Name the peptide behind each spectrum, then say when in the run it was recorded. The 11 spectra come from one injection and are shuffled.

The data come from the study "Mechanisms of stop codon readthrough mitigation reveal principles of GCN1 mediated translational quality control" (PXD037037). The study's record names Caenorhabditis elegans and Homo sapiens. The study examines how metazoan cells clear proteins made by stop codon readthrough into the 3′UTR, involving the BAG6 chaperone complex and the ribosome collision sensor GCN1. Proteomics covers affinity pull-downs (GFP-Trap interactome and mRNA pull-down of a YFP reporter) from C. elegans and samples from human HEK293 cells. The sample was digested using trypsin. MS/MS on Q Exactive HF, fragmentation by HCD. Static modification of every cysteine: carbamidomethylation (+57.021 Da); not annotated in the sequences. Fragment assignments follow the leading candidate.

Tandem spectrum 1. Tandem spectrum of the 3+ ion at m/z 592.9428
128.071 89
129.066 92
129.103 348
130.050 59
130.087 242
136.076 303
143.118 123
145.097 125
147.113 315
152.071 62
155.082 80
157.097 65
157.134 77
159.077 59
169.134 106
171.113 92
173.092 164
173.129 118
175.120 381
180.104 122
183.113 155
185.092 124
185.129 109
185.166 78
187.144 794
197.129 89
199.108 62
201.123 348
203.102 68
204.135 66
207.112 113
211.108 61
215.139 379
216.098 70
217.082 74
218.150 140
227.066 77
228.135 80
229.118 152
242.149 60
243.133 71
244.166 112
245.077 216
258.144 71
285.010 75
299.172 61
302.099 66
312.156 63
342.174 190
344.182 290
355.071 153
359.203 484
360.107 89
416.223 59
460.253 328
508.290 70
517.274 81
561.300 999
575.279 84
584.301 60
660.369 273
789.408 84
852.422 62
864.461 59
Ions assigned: 175.120: y1+ +R, 359.203: y3+ +PS, 180.104: y3++, 460.253: y4+ +T, 561.300: y5+ +T, 660.369: y6+ +V, 789.408: y7+ +E, 215.139: b2+ +TI, 344.182: b3+ +E, 342.174: y3-NH3+, 197.129: b2-H2O+, 187.144: a2+, 143.118: int VA-CO, 157.097: int PS-CO, 171.113: int VA, 173.129: int VT-CO, 183.113: int VT-H2O, 185.092: int PS, 199.108: int TP, 201.123: int VT, 203.102: int TT, 211.108: int EV-H2O, 217.082: int DE-CO, 227.066: int DE-H2O, 229.118: int EV, 243.133: int IE, 245.077: int DE, 302.099: int ADD, 360.107: int DDE
Peptide matches:
1. TIEVADDEDEVTTPSR (prob. 99%)
RT: 74.9 min

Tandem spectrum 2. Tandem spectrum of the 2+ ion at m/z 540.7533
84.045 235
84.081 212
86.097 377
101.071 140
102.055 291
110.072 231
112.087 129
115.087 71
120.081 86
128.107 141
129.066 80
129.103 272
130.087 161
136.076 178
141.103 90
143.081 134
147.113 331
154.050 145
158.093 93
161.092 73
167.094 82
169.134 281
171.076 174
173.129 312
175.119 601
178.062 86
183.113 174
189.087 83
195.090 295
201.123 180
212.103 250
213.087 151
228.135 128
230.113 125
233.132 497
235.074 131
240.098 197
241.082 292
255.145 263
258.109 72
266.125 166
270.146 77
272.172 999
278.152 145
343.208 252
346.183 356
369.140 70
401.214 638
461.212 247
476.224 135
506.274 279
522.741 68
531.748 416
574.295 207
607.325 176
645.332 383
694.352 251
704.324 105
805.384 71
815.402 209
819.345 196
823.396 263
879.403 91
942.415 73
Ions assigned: 175.119: y1+ +R, 272.172: y2+ +P, 343.208: y3+ +A, 506.274: y4+ +Y, 607.325: y5+ +T, 694.352: y6+ +S, 823.396: y7+ +E, 258.109: b2+ +QE, 158.093: y1-NH3+, 255.145: y2-NH3+, 805.384: y7-H2O+, 240.098: b2-H2O+, 241.082: b2-NH3+, 369.140: b3-H2O+, 101.071: a1+, 230.113: a2+, 531.748: p-H2O++, 84.045: Imm-E-H2O, 102.055: Imm-E, 112.087: Imm-R-NH3, 136.076: Imm-Y
Peptide matches:
1. QEESTYAPR (prob. 99%)
RT: 23.8 min

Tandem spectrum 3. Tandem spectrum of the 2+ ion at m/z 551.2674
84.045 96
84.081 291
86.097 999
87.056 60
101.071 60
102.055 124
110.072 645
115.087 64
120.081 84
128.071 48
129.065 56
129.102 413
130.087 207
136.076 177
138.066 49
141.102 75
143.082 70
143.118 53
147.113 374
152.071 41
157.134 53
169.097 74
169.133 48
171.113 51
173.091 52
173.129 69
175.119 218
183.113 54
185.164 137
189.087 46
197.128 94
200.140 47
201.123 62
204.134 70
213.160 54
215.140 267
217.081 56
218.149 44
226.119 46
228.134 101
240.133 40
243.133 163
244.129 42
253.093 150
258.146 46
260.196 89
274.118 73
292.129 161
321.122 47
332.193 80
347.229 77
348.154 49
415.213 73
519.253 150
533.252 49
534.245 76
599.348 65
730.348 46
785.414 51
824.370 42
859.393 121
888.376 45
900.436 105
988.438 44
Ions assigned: 147.113: y1+ +K, 415.213: y3+ +HM, 730.348: y6+ +LSD, 859.393: y7+ +E, 988.438: y8+ +E, 243.133: b2+ +IE, 824.370: b7+, 129.102: y1-H2O+, 130.087: y1-NH3+, 215.140: a2+, 84.045: Imm-E-H2O, 84.081: Imm-K-NH3, 86.097: Imm-L/I, 102.055: Imm-E, 110.072: Imm-H
Peptide matches:
1. IEELSDHMK (prob. 99%)
RT: 41.2 min

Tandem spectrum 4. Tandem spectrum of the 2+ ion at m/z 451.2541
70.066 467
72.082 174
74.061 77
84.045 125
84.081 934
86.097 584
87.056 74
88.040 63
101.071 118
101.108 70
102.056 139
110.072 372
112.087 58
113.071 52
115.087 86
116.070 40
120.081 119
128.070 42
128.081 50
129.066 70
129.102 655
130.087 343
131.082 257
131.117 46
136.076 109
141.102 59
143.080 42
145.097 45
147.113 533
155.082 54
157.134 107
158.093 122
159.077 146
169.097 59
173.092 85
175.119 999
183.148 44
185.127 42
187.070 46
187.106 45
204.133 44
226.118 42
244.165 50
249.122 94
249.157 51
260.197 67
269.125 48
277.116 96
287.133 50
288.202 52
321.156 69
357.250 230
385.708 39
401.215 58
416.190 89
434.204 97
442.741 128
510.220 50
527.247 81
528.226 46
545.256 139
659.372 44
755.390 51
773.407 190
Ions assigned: 147.113: y1+ +K, 260.197: y2+ +L, 357.250: y3+ +P, 773.407: y7+, 545.256: b5+, 755.390: b7+ +PL, 129.102: y1-H2O+, 130.087: y1-NH3+, 169.097: b2-NH3+, 527.247: b5-H2O+, 528.226: b5-NH3+, 101.108: a1+, 442.741: p-NH3++, 70.066: Imm-P, 74.061: Imm-T, 84.045: Imm-E-H2O, 84.081: Imm-K-NH3, 86.097: Imm-L/I, 102.056: Imm-E
Peptide matches:
1. KGEETPLK (prob. 99%)
RT: 14.6 min

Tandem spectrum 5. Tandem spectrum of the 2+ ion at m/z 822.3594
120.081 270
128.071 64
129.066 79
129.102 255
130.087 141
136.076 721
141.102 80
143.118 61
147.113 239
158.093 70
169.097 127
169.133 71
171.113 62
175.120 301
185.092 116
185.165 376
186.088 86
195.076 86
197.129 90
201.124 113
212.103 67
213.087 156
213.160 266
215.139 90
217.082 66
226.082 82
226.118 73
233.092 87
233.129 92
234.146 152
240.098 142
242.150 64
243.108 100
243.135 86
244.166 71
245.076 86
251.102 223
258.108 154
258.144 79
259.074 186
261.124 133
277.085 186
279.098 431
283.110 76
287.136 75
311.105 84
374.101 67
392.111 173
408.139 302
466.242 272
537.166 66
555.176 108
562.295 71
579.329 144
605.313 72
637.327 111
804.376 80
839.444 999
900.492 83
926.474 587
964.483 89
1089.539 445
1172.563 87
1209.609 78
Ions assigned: 175.120: y1+ +R, 466.242: y4+ +GSF, 579.329: y5+ +L, 839.444: y7+ +PY, 926.474: y8+ +S, 1089.539: y9+ +Y, 279.098: b2+ +YD, 408.139: b3+ +E, 555.176: b4+ +M(ox), 158.093: y1-NH3+, 562.295: y5-NH3+, 537.166: b4-H2O+, 251.102: a2+, 143.118: int LG-CO, 171.113: int LG, 185.092: int SP, 217.082: int DE-CO, 233.129: int PY-CO, 245.076: int DE, 258.144: int LGS, 259.074: int EM(ox)-H2O, 261.124: int PY, 277.085: int EM(ox), 283.110: int M(ox)Y-CO, 311.105: int M(ox)Y, 374.101: int DEM(ox)-H2O, 392.111: int DEM(ox), 120.081: Imm-F, 136.076: Imm-Y
Peptide matches:
1. YDEM(ox)YSPYLGSFR (prob. 99%)
RT: 112.5 min

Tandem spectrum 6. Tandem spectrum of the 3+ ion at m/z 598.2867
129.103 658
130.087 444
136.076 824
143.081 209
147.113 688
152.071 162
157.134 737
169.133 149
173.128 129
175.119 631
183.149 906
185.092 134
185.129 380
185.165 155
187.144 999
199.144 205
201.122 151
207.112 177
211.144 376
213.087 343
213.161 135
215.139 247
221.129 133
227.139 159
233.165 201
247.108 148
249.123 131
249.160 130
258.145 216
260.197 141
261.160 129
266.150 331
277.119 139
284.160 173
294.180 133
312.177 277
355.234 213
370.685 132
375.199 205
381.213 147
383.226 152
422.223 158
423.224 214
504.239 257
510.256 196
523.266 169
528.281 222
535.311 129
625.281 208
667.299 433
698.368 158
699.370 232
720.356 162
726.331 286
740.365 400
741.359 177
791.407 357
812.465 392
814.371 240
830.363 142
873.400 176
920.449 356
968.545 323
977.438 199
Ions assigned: 147.113: y1+ +K, 423.224: y3+ +FE, 510.256: y4+ +S, 625.281: y5+ +D, 726.331: y6+ +T, 873.400: y7+ +F, 215.139: b2+ +TI, 791.407: b7+, 920.449: b8+ +E, 129.103: y1-H2O+, 130.087: y1-NH3+, 258.145: y2-H2O+, 187.144: a2+, 136.076: Imm-Y
Peptide matches:
1. TIDRYAAEFTDSFEK (prob. 99%)
RT: 112.5 min

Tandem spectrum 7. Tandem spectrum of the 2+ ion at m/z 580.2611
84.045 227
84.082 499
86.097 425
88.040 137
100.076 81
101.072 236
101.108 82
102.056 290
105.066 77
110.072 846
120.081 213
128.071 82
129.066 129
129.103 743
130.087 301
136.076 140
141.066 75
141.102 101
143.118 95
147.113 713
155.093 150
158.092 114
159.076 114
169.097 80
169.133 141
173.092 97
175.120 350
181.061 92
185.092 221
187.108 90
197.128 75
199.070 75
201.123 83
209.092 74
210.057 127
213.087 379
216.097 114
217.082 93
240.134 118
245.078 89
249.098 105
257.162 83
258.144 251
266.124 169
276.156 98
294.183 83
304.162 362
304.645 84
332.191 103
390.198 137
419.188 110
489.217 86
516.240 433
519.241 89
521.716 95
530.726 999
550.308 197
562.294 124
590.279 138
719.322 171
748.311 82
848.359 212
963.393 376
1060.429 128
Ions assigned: 147.113: y1+ +K, 276.156: y2+ +E, 390.198: y3+ +N, 519.241: y4+ +E, 590.279: y5+ +A, 719.322: y6+ +E, 848.359: y7+ +E, 963.393: y8+ +D, 530.726: y9++ +P, 197.128: b2+ +VP, 129.103: y1-H2O+, 130.087: y1-NH3+, 258.144: y2-H2O+, 521.716: y9-H2O++, 169.133: a2+, 84.045: Imm-E-H2O, 84.082: Imm-K-NH3, 88.040: Imm-D, 101.108: Imm-K, 102.056: Imm-E
Peptide matches:
1. VPDEEAENEK (prob. 99%)
RT: 19.2 min

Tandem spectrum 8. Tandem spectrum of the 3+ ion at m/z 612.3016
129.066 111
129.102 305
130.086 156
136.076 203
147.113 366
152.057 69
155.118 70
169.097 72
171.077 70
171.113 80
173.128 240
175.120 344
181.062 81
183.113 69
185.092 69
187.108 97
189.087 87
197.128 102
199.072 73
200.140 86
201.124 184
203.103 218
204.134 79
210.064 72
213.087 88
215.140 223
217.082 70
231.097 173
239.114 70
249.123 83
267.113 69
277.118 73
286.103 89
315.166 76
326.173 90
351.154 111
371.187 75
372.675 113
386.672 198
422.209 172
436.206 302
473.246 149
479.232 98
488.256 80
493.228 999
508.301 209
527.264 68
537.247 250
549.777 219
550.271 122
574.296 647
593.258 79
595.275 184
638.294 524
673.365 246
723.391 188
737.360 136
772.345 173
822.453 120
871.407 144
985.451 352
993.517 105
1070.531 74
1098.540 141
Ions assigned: 175.120: y1+ +R, 537.247: y5+, 638.294: y6+ +T, 737.360: y7+ +V, 351.154: b5++, 772.345: b6+ +A, 386.672: b6++, 871.407: b7+ +V, 436.206: b7++, 985.451: b8+ +N, 493.228: b8++, 1098.540: b9+ +L, 549.777: b9++, 473.246: y5-CH4SO+, 574.296: y6-CH4SO+, 673.365: y7-CH4SO+, 136.076: Imm-Y
Peptide matches:
1. HDRYEAVNLVTGSM(ox)AR (prob. 99%)
RT: 65.6 min

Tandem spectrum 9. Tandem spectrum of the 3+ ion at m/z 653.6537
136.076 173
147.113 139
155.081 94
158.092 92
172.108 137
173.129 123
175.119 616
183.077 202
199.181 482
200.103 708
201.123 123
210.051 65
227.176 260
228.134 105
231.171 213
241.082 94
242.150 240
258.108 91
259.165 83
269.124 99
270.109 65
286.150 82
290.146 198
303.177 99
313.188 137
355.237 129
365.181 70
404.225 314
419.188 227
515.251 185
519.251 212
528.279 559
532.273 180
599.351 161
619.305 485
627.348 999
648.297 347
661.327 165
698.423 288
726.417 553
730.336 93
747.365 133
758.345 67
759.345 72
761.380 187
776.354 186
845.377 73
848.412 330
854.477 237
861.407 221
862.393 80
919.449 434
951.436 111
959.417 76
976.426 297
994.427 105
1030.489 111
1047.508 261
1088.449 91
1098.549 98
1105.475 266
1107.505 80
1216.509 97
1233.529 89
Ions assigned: 175.119: y1+ +R, 290.146: y2+ +D, 419.188: y3+ +E, 532.273: y4+ +L, 619.305: y5+ +S, 747.365: y6+ +Q, 861.407: y7+ +N, 976.426: y8+ +D, 1105.475: y9+ +E, 1233.529: y10+ +Q, 286.150: b2+ +RE, 528.279: b4+ +LE, 627.348: b5+ +V, 726.417: b6+ +V, 854.477: b7+ +Q, 1098.549: b9+ +ED, 158.092: y1-NH3+, 515.251: y4-NH3+, 730.336: y6-NH3+, 365.181: y6-H2O++, 959.417: y8-NH3+, 1088.449: y9-NH3+, 1216.509: y10-NH3+, 269.124: b2-NH3+, 599.351: a5+, 698.423: a6+, 173.129: int SL-CO, 201.123: int SL, 228.134: int VQ, 258.108: int QE
Peptide matches:
1. RELEVVQEDNQSLEDR (prob. 99%)
RT: 66.2 min

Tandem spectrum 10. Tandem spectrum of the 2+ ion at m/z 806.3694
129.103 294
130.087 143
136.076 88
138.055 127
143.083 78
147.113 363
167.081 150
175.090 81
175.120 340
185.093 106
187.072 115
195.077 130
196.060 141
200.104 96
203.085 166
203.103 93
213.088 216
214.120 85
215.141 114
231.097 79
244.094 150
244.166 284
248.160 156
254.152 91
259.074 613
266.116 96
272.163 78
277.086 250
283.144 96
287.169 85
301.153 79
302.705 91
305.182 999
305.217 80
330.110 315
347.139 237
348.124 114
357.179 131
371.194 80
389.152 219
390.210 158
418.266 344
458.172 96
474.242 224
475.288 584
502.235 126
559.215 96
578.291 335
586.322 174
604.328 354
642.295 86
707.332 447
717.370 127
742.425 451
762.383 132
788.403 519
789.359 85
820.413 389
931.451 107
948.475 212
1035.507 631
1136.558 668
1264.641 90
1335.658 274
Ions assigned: 175.120: y1+ +R, 390.210: y3+ +SQ, 578.291: y5+ +ST, 707.332: y6+ +E, 820.413: y7+ +I, 948.475: y8+ +Q, 1035.507: y9+ +S, 1136.558: y10+ +T, 1335.658: y12+ +AQ, 277.086: b2+ +EM(ox), 348.124: b3+ +A, 931.451: y8-NH3+, 213.088: b2-CH4SO+, 259.074: b2-H2O+, 330.110: b3-H2O+, 458.172: b4-H2O+, 559.215: b5-H2O+, 301.153: int AQT, 347.139: int M(ox)AQ, 371.194: int QIE
Peptide matches:
1. EM(ox)AQTSQIESTSQR (prob. 99%)
RT: 30.1 min

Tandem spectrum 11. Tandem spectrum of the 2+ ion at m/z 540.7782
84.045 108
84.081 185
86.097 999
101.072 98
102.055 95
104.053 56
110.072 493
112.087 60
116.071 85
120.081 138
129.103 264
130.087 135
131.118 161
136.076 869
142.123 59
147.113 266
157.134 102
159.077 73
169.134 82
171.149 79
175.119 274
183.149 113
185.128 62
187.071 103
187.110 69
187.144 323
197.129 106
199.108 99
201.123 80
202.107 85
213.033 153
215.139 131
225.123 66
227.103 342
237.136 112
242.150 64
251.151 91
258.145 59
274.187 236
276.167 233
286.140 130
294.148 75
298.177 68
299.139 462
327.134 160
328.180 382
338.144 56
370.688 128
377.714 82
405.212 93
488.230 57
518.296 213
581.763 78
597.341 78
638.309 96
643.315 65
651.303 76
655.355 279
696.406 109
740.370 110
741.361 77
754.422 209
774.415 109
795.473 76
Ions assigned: 175.119: y1+ +R, 276.167: y2+ +T, 405.212: y3+ +E, 518.296: y4+ +L, 655.355: y5+ +H, 328.180: y5++, 754.422: y6+ +V, 377.714: y6++, 327.134: b2+ +YY, 299.139: a2+, 237.136: int VH, 251.151: int HL, 84.045: Imm-E-H2O, 86.097: Imm-L/I, 102.055: Imm-E, 110.072: Imm-H, 112.087: Imm-R-NH3, 136.076: Imm-Y
Peptide matches:
1. YYVHLETR (prob. 99%)
RT: 52.9 min